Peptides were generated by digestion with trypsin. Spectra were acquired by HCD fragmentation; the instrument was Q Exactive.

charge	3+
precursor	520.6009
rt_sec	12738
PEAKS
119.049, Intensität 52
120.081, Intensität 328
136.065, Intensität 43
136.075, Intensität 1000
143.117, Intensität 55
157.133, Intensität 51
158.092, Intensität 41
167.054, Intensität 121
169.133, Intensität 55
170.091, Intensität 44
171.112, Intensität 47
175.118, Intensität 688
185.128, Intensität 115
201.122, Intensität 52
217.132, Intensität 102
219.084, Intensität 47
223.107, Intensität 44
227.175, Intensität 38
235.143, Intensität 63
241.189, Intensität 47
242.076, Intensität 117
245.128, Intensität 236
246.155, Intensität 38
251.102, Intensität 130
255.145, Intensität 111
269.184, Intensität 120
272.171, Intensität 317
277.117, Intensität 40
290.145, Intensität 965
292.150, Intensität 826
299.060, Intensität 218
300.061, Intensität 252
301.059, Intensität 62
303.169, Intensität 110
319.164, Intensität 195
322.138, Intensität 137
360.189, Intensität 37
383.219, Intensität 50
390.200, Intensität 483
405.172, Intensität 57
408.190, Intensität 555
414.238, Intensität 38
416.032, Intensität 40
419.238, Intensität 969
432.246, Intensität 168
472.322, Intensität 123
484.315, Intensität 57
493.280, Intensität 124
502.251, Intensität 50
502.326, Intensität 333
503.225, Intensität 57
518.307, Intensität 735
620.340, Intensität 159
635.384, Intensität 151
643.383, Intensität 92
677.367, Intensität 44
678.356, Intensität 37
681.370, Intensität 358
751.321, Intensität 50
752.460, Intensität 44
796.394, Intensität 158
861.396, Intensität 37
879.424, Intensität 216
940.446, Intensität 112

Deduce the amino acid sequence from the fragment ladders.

In neutral form, the 3+ precursor at m/z 520.6009 has a mass of 1558.781 Da.

The y series goes from the C-terminus, and its starting value is water plus a proton (19.018):
y1 175.118: +156.100 = R
y2 272.171: +97.053 = P
y3 419.238: +147.067 = F
y4 518.307: +99.069 = V
y5 681.370: +163.063 = Y
y6 796.394: +115.024 = D
y8 940.446: +144.052 = a gap consistent with G + S
Beyond the last y ion, up to the whole peptide (MH+): 619.34 = a gap of unknown composition

b fragments, read from the N-terminus, starting with one proton (1.007):
b2 245.128: +244.121 = a gap consistent with F + P, or L/I + M
b3 408.190: +163.062 = Y
b5 620.340: +212.150 = a gap consistent with L/I + V
b6 677.367: +57.027 = G
b8 879.424: +202.057 = a gap consistent with D + S

b 677.367 plus y 796.394 differs from the neutral mass plus two protons by 87.03 = S

Combined: (244.121 Da)Y(212.150 Da)GSDYVFPR. These steps give only the mass of each gap.

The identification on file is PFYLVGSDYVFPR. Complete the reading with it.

Gap 244.121 -> PF (244.121)
Gap 212.150 -> LV (212.152)
Peptide mass: 1558.782 Da (calculated).

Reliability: 99%
Peaks accounted for:
y1: 175.12
y2: 272.17
y3: 419.24
y4: 518.31
y5: 681.37
y6: 796.39
y8: 940.45
b2: 245.13
b3: 408.19
b5: 620.34
b6: 677.37
b8: 879.42
y1-NH3: 158.09
y2-NH3: 255.15
a2: 217.13
Imm-F: 120.08
Imm-Y: 136.08